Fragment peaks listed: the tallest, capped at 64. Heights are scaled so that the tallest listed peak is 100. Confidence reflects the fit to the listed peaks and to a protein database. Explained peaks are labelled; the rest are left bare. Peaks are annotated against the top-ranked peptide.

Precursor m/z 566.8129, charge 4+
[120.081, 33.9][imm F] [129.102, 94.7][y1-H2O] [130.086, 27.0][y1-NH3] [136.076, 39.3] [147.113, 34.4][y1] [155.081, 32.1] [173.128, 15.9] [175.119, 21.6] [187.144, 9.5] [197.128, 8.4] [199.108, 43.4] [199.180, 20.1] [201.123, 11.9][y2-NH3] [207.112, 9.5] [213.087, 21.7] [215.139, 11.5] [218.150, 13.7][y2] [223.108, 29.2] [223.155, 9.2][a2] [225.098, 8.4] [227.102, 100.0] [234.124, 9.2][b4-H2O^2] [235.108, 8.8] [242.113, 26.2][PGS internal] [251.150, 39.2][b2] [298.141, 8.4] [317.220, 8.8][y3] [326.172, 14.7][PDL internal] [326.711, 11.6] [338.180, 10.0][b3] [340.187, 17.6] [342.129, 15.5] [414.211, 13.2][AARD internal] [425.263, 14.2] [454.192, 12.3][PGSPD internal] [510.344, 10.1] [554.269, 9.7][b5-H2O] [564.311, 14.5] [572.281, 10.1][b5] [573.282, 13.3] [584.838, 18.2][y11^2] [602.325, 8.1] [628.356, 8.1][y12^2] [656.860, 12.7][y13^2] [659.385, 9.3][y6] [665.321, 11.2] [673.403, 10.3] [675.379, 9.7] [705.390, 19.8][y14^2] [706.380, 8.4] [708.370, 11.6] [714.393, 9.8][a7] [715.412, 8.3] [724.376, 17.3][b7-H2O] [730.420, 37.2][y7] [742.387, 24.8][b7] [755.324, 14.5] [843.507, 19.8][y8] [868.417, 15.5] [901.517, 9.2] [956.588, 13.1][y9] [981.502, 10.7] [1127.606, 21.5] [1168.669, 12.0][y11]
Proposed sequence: LHSFSIGLPGSPDLIAARDVAK
Estimated confidence: confident, 99%
Not ruled out: n/a
Calculated mass: 2263.2325 Da | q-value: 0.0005 | Residues the ladder does not order: L1-H2, F4-S5, I6-G7, P12-D13, A17-D19

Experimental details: Enzyme: trypsin. These are HCD spectra acquired on Q Exactive.